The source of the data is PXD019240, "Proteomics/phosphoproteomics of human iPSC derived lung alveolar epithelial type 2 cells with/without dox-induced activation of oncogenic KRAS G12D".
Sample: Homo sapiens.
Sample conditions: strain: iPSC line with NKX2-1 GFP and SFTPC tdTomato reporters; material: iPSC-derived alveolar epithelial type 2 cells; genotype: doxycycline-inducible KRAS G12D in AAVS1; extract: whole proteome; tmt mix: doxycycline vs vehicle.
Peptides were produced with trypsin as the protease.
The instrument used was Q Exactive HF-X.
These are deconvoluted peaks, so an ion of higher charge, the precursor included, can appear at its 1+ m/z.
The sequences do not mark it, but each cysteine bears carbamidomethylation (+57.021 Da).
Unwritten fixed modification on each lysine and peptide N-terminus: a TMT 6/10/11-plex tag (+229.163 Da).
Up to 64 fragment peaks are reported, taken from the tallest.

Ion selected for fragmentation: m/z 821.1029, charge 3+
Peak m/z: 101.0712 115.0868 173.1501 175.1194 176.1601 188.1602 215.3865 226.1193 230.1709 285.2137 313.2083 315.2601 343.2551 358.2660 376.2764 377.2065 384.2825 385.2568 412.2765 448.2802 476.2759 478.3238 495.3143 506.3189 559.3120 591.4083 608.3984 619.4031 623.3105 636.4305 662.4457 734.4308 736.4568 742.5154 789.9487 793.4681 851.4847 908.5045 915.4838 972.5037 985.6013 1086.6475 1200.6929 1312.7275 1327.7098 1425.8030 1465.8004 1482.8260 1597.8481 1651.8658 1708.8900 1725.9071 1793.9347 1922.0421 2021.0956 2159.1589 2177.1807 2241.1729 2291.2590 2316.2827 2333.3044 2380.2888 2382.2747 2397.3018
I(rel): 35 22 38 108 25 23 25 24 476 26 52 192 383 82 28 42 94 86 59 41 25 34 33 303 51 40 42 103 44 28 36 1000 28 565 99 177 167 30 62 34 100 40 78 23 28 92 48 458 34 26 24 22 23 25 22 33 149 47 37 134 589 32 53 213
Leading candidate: M[Oxidation]VM[Oxidation]IQDGPQNTGADKPLR [high, 99%]
Modifications: oxidation on M1 and oxidation on M3
Elemental formula: C98[13C]8H179N27[15N]2O33S2
Calculated monoisotopic mass: 2460.2871 Da
Mass error: -0.1 ppm
Bonds covered: 13 of 17
Source protein: Far upstream element-binding protein 1 (FUBP1, Q96AE4)
Species: Homo sapiens
Measured neutral mass: 2460.287 Da
Residues the ladder does not order: P8-Q9, G12-D14, P16-L17
Fragment assignments:
| m/z | ion |
|---|---|
| 101.07 | Imm-Q |
| 175.12 | y1 |
| 230.17 | cleaved tag |
| 377.21 | b1 |
| 385.26 | y3 |
| 412.28 | b2-64 |
| 448.28 | a2 |
| 476.28 | b2 |
| 559.31 | b3-64 |
| 623.31 | b3 |
| 742.52 | y4 |
| 915.48 | b6-64 |
| 972.50 | b7-64 |
| 985.60 | y7 |
| 1086.65 | y8 |
| 1200.69 | y9 |
| 1425.80 | y11 |
| 1465.80 | y12-17 |
| 1482.83 | y12 |
| 1597.85 | y13 |
| 1708.89 | y14-17 |
| 1725.91 | y14 |
| 1922.04 | y16-64 |
| 2021.10 | y17-64 |